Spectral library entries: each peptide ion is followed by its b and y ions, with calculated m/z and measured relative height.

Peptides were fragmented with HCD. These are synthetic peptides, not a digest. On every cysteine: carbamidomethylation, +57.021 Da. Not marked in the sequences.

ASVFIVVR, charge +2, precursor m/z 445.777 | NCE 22
159.076 13 b2+
175.119 4 y1+
258.145 12 b3+
274.187 5 y2+
317.208 7 y5++
366.742 22 y6++
373.256 26 y3+
405.213 7 b4+
410.258 2 y7++
486.340 51 y4+
518.297 2 b5+
633.408 100 y5+
732.477 21 y6+
819.509 4 y7+

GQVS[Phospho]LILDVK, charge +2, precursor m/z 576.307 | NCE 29
147.113 36 y1+
186.087 100 b2+
246.181 58 y2+
285.156 15 b3+
361.208 32 y3+
474.292 42 y4+
587.376 30 y5+
700.460 14 y6+
867.459 35 y7+
966.527 17 y8+

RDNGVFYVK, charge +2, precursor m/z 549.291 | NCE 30
147.113 60 y1+
246.181 33 y2+
271.638 2 b5++
272.135 4 b2+
345.172 5 b6++
409.245 11 y3+
426.704 5 b7++
443.200 2 b4+
542.268 33 b5+
556.313 6 y4+
689.337 97 b6+
826.446 2 y7+
852.400 100 b7+
951.468 53 b8+

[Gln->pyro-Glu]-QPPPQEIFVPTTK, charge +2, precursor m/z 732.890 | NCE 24
147.113 9 y1+
209.092 10 b2+
248.160 2 y2+
306.145 4 b3+
349.208 2 y3+
446.261 76 y4+
531.256 6 b5+
545.329 11 y5+
580.322 2 y10++
628.848 100 y11++
660.299 25 b6+
692.398 24 y6+
773.383 26 b7+
805.482 11 y7+
920.451 15 b8+
934.524 9 y8+
1019.520 5 b9+
1159.636 8 y10+
1256.688 6 y11+

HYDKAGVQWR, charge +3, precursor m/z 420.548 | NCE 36
175.119 84 y1+
301.130 52 b2+
308.148 6 b5++
336.659 4 b6++
361.198 45 y2+
416.156 19 b3+
422.743 3 y7++
450.222 4 b8++
480.257 2 y8++
489.257 85 y3+
544.251 8 b4+
588.325 23 y4+
645.347 100 y5+
716.384 65 y6+
844.479 7 y7+
959.506 3 y8+

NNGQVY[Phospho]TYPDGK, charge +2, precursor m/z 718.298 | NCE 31
147.113 5 y1+
204.134 28 y2+
229.093 24 b2+
286.115 15 b3+
319.161 9 y3+
414.173 9 b4+
416.214 100 y4+
511.715 6 y8++
513.242 4 b5+
575.744 1 y9++
579.277 20 y5+
680.325 22 y6+
923.355 52 y7+
1022.423 38 y8+
1207.503 21 y10+

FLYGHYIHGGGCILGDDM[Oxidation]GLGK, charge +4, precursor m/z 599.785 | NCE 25
204.134 5 y2+
261.160 3 b2+
374.240 3 y4+
376.168 2 y7++
404.679 5 y8++
461.221 7 y9++
521.275 5 y5+
601.791 2 b11++
636.302 24 y6+
681.806 100 b12++
683.310 2 y14++
738.348 73 b13++
751.329 10 y7+
794.890 6 b14++
808.351 85 y8+
823.401 2 b15++
921.435 11 y9+
938.428 1 b17++
1031.510 2 b8+
1040.456 3 b19++

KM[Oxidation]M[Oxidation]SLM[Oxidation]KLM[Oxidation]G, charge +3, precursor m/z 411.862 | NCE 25
212.090 4 b3++
223.075 8 y2+
255.606 10 b4++
276.138 13 b2+
306.148 2 y5++
312.148 3 b5++
336.159 7 y3+
362.690 4 y6++
385.666 2 b6++
406.206 1 y7++
423.173 8 b3+
449.713 4 b7++
464.254 20 y4+
506.255 25 b8++
510.205 76 b4+
579.773 4 b9++
611.289 100 y5+
623.289 9 b5+
724.373 4 y6+
770.325 4 b6+
898.419 1 b7+

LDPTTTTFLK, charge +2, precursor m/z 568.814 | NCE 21
229.118 9 b2+
454.758 100 y8++
512.271 3 y9++
710.408 2 y6+
811.456 1 y7+
908.509 12 y8+